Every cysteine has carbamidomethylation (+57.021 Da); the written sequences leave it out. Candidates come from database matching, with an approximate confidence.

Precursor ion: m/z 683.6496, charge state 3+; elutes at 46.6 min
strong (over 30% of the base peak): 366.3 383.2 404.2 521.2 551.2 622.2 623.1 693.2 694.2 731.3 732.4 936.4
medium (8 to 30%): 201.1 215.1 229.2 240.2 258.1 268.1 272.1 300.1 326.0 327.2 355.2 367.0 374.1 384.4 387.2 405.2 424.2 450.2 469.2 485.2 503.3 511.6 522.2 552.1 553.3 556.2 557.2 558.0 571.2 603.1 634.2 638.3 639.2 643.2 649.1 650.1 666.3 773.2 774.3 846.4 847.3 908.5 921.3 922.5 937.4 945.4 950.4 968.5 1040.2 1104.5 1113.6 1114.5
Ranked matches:
1. EQDFHDLTAADLAAFGGDR [90%]
Mods: none
Chemical formula: C88H129N25O32
Mass error: +1.7 ppm
Cleavages seen: 6 of 18
Source protein: Uncharacterized N-acetyltransferase YitH (yitH, O06743)
Organism: Bacillus subtilis
Observed mass: 2047.927 Da
Residues the ladder does not order: E1-Q2, D3-A10, D11-L12, G16-R19
Annotation: 258.1 (b2) | 272.1 (y2-18) | 404.2 (y4) | 405.2 (y4 iso1) | 551.2 (y5) | 622.2 (y6) | 623.1 (y6 iso1) | 693.2 (y7) | 921.3 (y9) | 922.5 (y9 iso1)

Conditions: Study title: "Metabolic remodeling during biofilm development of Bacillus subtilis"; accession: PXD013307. Sample: Bacillus subtilis subsp. subtilis NCIB 3610 = ATCC 6051 = DSM 10. Conditions of this sample: strain: NCIB 3610; material: pellicle biofilm cells; time: 32 h. Digestion: trypsin. Which fragmentation method? HCD. Expect fragment mass errors of up to 0.5 m/z.